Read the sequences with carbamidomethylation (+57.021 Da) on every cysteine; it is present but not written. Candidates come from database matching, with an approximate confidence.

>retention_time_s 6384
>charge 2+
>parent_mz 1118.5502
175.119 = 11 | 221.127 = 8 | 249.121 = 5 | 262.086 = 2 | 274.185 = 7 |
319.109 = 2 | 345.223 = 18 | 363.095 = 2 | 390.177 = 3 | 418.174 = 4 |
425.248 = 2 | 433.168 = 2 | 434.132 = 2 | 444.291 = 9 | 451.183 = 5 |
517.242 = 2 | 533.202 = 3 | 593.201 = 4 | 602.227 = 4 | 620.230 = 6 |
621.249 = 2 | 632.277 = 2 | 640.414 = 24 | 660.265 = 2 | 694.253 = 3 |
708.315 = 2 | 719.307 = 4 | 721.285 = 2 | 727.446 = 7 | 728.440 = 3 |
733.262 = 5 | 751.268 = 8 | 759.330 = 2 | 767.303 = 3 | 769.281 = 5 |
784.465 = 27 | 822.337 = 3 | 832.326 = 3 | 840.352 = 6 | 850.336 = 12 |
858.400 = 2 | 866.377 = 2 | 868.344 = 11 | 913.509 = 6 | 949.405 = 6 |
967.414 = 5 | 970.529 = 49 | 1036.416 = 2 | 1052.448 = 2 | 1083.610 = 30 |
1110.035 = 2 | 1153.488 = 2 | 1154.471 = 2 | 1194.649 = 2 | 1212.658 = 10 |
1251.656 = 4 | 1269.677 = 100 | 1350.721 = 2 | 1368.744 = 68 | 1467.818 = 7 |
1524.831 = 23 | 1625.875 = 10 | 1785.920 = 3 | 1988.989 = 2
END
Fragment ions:
175.119,y1
221.127,a2
249.121,b2
262.086,CT internal
274.185,y2
319.109,CTG internal
345.223,y3
363.095,SDC internal
418.174,CTGV internal
433.168,b4-H2O
434.132,DCTG internal
444.291,y4
451.183,b4
593.201,b5-H2O
640.414,y6
694.253,b6-H2O
727.446,y7
751.268,b7-H2O
769.281,b7
784.465,y8
840.352,a8
850.336,b8-H2O
868.344,b8
913.509,y9
949.405,b9-H2O
967.414,b9
970.529,y10
1083.610,y11
1110.035,precursor-NH3 2+
1153.488,b11
1194.649,y12-H2O
1212.658,y12
1251.656,y13-H2O
1269.677,y13
1350.721,y14-H2O
1368.744,y14
1467.818,y15
1524.831,y16
1625.875,y17
1785.920,y18
Call: TFSDCTGVVGELGEGSPVVAVR
P(correct): 0.99
Modified residues: only the fixed ones
Molecular formula: C95H154N26O34S
Theoretical neutral mass: 2235.0841 Da
Precursor mass error: +0.8 ppm
Bonds covered: 18 of 21
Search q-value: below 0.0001
Protein: Amidohydrolase amhX (BATR1942_20150, A0ABM5M4H0)
Location: 49-70
Protein's organism: Bacillus atrophaeus

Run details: organism=Bacillus atrophaeus ATCC 9372. The sample: strain: ATCC 9372; material: spores; extract: SDS-PAGE single band, trypsin digest. Digested with trypsin. Instrument | Q Exactive HF.